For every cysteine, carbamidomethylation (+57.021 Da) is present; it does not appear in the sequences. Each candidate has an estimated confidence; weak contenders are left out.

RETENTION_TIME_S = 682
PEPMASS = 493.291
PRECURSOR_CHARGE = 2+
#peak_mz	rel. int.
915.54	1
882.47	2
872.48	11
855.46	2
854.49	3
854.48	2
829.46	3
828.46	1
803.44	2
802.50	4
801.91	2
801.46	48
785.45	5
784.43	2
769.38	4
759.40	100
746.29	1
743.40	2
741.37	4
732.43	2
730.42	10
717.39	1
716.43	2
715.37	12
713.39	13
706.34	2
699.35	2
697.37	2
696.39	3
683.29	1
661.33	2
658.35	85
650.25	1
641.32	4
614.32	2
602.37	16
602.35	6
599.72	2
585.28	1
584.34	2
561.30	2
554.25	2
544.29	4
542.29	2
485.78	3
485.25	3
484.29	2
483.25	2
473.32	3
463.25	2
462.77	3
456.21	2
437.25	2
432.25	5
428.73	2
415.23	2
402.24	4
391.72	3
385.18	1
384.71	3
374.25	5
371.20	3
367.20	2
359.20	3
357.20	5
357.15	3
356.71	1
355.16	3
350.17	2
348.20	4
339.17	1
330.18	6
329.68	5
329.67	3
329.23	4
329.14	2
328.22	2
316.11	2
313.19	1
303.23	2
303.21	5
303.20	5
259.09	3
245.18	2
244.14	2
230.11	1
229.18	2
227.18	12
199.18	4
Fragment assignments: 303.21 -> y2, 432.25 -> y3, 561.30 -> y4, 658.35 -> y5, 329.68 -> y5²⁺, 759.40 -> y6, 872.48 -> y7, 227.18 -> b2, 328.22 -> b3, 415.23 -> y3-NH3, 641.32 -> y5-NH3, 371.20 -> y6-H2O²⁺, 854.48 -> y7-H2O, 855.46 -> y7-NH3, 199.18 -> a2, 484.29 -> prec-H2O²⁺
Shortlist:
* IITPEEKR: 99%
PTMs: none | Elemental formula: C43H76N12O14 | Explained intensity: 48% | Bonds covered: 6 of 7 | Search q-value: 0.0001 | Protein match: ATP-dependent zinc metalloprotease FtsH (ftsH, A5FGN4) | Residues: 443-450 | Taxon: Flavobacterium johnsoniae | Precursor neutral mass: 984.567 Da

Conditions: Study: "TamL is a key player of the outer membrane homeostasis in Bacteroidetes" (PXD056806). Taxon: Flavobacterium johnsoniae. Sample details: medium: CYE medium. Enzyme used for proteolysis: trypsin. Instrument = timsTOF Pro.